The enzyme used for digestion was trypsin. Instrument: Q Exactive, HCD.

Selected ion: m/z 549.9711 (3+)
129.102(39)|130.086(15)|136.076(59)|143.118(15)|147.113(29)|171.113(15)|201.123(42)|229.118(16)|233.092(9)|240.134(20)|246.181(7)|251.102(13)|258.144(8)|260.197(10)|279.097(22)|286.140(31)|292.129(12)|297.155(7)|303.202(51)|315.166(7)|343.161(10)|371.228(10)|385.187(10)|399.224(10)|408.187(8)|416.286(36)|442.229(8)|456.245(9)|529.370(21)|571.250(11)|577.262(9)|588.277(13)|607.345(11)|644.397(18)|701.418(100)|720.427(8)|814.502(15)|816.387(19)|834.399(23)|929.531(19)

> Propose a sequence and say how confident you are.
EKYQGLDIGDIIGVK (high, 99%)

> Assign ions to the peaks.
| m/z | ion |
|---|---|
| 129.102 | y1-H2O |
| 130.086 | y1-NH3 |
| 136.076 | imm. Y |
| 143.118 | internal-GL-CO |
| 147.113 | y1 |
| 171.113 | internal-GL |
| 201.123 | internal-LD-CO |
| 229.118 | internal-LD |
| 240.134 | b2-H2O |
| 246.181 | y2 |
| 258.144 | b2 |
| 286.140 | internal-GLD |
| 292.129 | internal-YQ |
| 303.202 | y3 |
| 399.224 | internal-GLDI |
| 416.286 | y4 |
| 529.370 | y5 |
| 588.277 | b5-H2O |
| 644.397 | y6 |
| 701.418 | y7 |
| 814.502 | y8 |
| 816.387 | b7-H2O |
| 834.399 | b7 |
| 929.531 | y9 |